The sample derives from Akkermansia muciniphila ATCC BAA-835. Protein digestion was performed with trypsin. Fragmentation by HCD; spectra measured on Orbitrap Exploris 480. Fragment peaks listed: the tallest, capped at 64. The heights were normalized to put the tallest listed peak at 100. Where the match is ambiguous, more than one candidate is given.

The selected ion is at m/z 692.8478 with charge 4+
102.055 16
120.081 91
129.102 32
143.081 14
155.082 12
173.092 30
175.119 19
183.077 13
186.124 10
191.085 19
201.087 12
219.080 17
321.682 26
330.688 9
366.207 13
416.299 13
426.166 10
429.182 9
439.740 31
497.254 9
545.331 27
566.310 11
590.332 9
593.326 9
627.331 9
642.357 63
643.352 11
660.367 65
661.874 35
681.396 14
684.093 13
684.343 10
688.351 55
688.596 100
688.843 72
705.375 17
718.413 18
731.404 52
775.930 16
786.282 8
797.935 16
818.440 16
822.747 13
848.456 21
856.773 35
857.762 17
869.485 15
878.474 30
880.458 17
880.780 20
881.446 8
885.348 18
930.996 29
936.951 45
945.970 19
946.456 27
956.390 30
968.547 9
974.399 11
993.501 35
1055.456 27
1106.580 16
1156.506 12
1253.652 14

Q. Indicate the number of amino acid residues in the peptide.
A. Peptide length = 26 residues.

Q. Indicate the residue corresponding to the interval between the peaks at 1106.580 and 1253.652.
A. Spacing 147.072 -> phenylalanine (F), residue mass 147.068.

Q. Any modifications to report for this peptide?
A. No reportable modification.

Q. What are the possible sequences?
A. EACDDGRGVAVTGKGVFLDFADEIKR (99%)

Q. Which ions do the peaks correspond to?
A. 175.119 -> y1+; 416.299 -> y3+; 660.367 -> y5+; 330.688 -> y5++; 731.404 -> y6+; 366.207 -> y6++; 878.474 -> y7+; 439.740 -> y7++; 993.501 -> y8+; 497.254 -> y8++; 1106.580 -> y9+; 1253.652 -> y10+; 627.331 -> y10++; 705.375 -> y12++; 797.935 -> y14++; 848.456 -> y15++; 856.773 -> y24+++; 201.087 -> b2+; 974.399 -> b10+; 642.357 -> y5-H2O+; 321.682 -> y5-H2O++; 183.077 -> b2-H2O+; 786.282 -> b8-H2O+; 885.348 -> b9-H2O+; 956.390 -> b10-H2O+; 1055.456 -> b11-H2O+; 1156.506 -> b12-H2O+; 936.951 -> b19-H2O++; 102.055 -> a1+; 173.092 -> a2+; 688.351 -> parent-H2O++++; 688.596 -> parent-NH3++++; 186.124 -> int. GK; 120.081 -> F immonium; 688.843 -> parent-NH3++++ iso1

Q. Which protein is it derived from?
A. succinate dehydrogenase (Amuc_0985, B2UQS9), residues 354 to 379.

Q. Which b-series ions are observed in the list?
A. b2 and b10.

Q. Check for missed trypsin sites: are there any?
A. The number of missed sites is 3: after R7, K14 and K25.